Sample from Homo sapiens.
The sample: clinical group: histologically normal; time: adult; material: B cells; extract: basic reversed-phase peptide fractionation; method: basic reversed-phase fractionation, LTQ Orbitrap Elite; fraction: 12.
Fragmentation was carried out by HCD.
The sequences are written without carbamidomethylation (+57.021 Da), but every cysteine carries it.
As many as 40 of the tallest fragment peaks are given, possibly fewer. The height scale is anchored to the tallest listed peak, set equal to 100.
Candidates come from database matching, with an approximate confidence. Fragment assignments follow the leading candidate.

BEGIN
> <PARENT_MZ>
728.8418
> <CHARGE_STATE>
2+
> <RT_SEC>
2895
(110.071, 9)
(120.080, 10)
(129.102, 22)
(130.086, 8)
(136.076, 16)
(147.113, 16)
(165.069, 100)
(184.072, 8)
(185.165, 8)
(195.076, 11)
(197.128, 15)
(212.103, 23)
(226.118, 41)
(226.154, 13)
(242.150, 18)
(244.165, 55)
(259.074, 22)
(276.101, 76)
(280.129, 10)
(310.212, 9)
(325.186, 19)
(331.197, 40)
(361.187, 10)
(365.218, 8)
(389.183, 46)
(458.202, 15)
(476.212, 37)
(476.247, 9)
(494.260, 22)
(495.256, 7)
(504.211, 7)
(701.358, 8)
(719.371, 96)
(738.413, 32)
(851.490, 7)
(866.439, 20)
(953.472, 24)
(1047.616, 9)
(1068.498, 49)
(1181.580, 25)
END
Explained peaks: 147.11 is y1+ +K, 244.17 is y2+ +P, 331.20 is y3+ +S, 494.26 is y4+ +Y, 719.37 is y6+ +PQ, 866.44 is y7+ +F, 953.47 is y8+ +S, 1068.50 is y9+ +D, 1181.58 is y10+ +I, 276.10 is b2+ +M(+15.99)Q, 389.18 is b3+ +I, 504.21 is b4+ +D, 129.10 is y1-H2O+, 130.09 is y1-NH3+, 226.15 is y2-H2O+, 476.25 is y4-H2O+, 701.36 is y6-H2O+, 212.10 is b2-CH4SO+, 259.07 is b2-NH3+, 325.19 is b3-CH4SO+, 361.19 is a3+, 226.12 is int(PQ), 242.15 is int(QI), 476.21 is int(PQYS), 120.08 is Imm-F, 136.08 is Imm-Y
Peptide: M(+15.99)QIDSFPQYSPK, very strong, 99%
Mods: oxidation on M1
Chemical formula: C65H97N15O21S
Error: -0.9 ppm
Matched intensity: 75%
Species: Homo sapiens
Measured neutral mass: 1455.669 Da
Residues whose order the peaks leave open: M1-Q2, P7-Q8